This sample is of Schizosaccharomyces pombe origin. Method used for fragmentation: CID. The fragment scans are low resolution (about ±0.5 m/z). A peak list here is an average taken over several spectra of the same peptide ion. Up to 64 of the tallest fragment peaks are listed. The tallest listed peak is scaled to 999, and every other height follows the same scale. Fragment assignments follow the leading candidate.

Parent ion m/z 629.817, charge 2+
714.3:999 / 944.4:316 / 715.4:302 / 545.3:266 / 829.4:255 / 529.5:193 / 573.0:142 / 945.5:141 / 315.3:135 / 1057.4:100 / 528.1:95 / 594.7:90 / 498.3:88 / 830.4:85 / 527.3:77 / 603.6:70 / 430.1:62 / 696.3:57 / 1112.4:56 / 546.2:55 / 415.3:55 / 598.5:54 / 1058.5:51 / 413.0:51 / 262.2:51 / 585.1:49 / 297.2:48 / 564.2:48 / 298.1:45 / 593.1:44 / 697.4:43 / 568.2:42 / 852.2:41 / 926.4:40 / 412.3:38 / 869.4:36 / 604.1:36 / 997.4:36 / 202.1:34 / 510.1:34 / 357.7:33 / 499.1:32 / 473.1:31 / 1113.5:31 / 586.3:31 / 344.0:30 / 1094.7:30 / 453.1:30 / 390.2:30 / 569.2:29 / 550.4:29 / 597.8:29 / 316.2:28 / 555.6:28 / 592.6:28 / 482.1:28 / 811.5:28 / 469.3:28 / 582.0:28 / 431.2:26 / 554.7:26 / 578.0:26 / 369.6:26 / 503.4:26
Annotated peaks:
262.2,y2
390.2,y3
503.4,y4
714.3,y6
829.4,y7
944.4,y8
1057.4,y9
529.5,y9++
573.0,y10++
202.1,b2
315.3,b3
430.1,b4
545.3,b5
869.4,b8
997.4,b9
1112.4,b10
696.3,y6-H2O
811.5,y7-H2O
926.4,y8-H2O
297.2,b3-H2O
413.0,b4-NH3
528.1,b5-NH3
546.2,b5 iso1
715.4,y6 iso1
830.4,y7 iso1
945.5,y8 iso1
1058.5,y9 iso1
1113.5,b10 iso1
Best hit: NSLDDPNLKDK
Est. probability: 99%
Modifications: none | Molecular formula: C52H87N15O21 | Backbone bonds with an ion: 9 of 10 | Order not fixed by the main ion series: P6-N7